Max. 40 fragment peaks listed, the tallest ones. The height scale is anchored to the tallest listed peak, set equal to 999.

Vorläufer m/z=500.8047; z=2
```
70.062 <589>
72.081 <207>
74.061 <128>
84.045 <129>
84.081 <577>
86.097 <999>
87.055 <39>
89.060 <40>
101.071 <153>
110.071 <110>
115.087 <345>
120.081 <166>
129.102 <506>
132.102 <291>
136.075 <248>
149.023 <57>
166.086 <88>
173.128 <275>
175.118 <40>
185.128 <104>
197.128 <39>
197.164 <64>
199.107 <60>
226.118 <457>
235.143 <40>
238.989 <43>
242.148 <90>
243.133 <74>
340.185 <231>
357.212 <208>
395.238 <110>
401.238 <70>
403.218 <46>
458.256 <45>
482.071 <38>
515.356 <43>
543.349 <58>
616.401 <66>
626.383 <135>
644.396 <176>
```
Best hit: KISTITPQI
Match confidence: fairly confident
Elemental formula: C45H81N11O14; Calculated mass: 999.5964 Da; Precursor error: -1.6 ppm; Bonds covered: 3 of 8; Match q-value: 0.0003; Protein: Cell division cycle protein 27 homolog (CDC27, P30260); Location: 441-449; Precursor neutral mass: 999.595 Da; Stretches of unproven order: K1-I5, P7-Q8
Peak annotations: 74.061 = immonium T, 84.045 = immonium Q-NH3, 84.081 = immonium K-NH3, 86.097 = immonium L/I, 101.071 = immonium Q, 132.102 = y1, 242.148 = y2-H2O, 243.133 = y2-NH3, 340.185 = y3-NH3, 357.212 = y3, 403.218 = internal STIT, 458.256 = y4, 515.356 = a5, 543.349 = b5, 616.401 = a6, 626.383 = b6-H2O, 644.396 = b6

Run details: Source species: Homo sapiens. Measurement was carried out with no protease digestion. Recorded on Q Exactive.